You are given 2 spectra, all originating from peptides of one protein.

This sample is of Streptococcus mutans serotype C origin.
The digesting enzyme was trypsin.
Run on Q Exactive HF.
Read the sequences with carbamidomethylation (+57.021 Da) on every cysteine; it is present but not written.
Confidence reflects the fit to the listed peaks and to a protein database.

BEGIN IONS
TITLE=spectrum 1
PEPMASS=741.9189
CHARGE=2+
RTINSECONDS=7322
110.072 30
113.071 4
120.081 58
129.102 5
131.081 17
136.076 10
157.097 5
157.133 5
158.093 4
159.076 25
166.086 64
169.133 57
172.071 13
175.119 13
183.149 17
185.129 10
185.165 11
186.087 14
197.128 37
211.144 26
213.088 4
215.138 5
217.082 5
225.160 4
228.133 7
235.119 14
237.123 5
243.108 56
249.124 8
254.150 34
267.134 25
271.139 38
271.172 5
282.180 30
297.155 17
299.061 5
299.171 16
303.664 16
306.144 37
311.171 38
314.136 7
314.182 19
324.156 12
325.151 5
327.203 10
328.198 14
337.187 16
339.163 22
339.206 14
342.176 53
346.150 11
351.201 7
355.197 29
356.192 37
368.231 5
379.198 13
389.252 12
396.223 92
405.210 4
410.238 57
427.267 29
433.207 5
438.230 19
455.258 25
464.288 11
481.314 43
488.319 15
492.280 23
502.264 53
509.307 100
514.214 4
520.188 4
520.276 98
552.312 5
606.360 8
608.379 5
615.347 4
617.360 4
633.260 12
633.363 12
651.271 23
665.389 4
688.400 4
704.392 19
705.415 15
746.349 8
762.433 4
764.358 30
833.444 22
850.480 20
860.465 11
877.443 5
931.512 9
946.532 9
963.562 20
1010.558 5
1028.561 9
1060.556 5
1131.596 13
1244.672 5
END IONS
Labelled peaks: 120.081 immonium F | 129.102 a2 | 157.097 b2 | 166.086 y1 | 243.108 int. GNA | 249.124 y2-H2O | 254.150 int. PVG | 267.134 y2 | 271.139 b3 | 282.180 int. ALP | 299.171 int. NAL | 306.144 y3-H2O | 314.182 a4 | 324.156 y3 | 325.151 b4-NH3 | 342.176 b4 | 355.197 int. PVGT | 356.192 int. GNAL | 396.223 int. NALP | 405.210 y4-H2O | 427.267 a5 | 438.230 b5-NH3 | 455.258 b5 | 502.264 y5-H2O | 509.307 int. PLANI | 520.276 y5 | 552.312 b6 | 606.360 int. PLANIP | 615.347 y6-H2O | 633.363 y6 | 665.389 b7 | 833.444 b9-NH3 | 850.480 b9 | 931.512 y9 | 946.532 b10-NH3 | 963.562 b10 | 1010.558 y10-H2O | 1028.561 y10
Proposed peptide: VGNALPLANIPVGTF 0.99

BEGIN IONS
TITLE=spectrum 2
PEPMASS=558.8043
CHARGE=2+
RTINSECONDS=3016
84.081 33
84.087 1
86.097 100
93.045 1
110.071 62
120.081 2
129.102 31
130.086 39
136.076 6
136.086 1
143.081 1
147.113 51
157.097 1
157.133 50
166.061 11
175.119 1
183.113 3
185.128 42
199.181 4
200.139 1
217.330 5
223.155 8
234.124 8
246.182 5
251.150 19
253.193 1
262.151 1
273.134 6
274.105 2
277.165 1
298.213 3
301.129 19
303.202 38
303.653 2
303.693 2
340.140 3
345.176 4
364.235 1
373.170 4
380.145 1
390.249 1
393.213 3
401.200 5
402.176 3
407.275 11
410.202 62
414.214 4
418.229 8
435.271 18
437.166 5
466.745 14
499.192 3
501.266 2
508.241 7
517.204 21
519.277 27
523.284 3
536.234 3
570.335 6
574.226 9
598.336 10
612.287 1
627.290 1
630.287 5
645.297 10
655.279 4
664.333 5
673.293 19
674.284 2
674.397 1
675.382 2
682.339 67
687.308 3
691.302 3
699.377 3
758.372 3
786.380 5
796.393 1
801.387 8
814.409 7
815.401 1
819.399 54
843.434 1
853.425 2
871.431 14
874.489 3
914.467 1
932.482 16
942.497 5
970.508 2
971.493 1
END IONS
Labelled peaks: 84.081 immonium K-NH3 | 86.097 immonium L/I | 110.071 immonium H | 129.102 y1-H2O | 130.086 y1-NH3 | 136.076 immonium Y | 147.113 y1 | 157.097 int. GV | 157.133 a2 | 185.128 b2 | 223.155 int. IH-CO | 246.182 y2 | 251.150 int. IH | 273.134 int. HY-CO | 274.105 int. TDG | 298.213 b3 | 301.129 int. HY | 303.202 y3 | 364.235 int. LIH | 373.170 int. TDGV | 380.145 int. YTD | 401.200 y4-NH3 | 402.176 int. HYT | 407.275 a4 | 410.202 y7++ | 414.214 int. IHY | 418.229 y4 | 435.271 b4 | 437.166 int. YTDG | 466.745 y8++ | 501.266 y5-H2O | 517.204 int. HYTD | 519.277 y5 | 523.284 y9++ | 570.335 a5 | 598.336 b5 | 664.333 y6-H2O | 682.339 y6 | 699.377 b6 | 796.393 b7-H2O | 801.387 y7-H2O | 814.409 b7 | 819.399 y7 | 843.434 a8 | 853.425 b8-H2O | 871.431 b8 | 914.467 y8-H2O | 932.482 y8
Proposed peptide: ALIHYTDGVK 0.99

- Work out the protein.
  Large ribosomal subunit protein uL2 (rplB, A0AAX1K108).

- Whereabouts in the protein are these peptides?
  ALIHYTDGVK (92-101), VGNALPLANIPVGTF (126-140).

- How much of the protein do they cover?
  Together they cover 25 out of 277 residues (9%).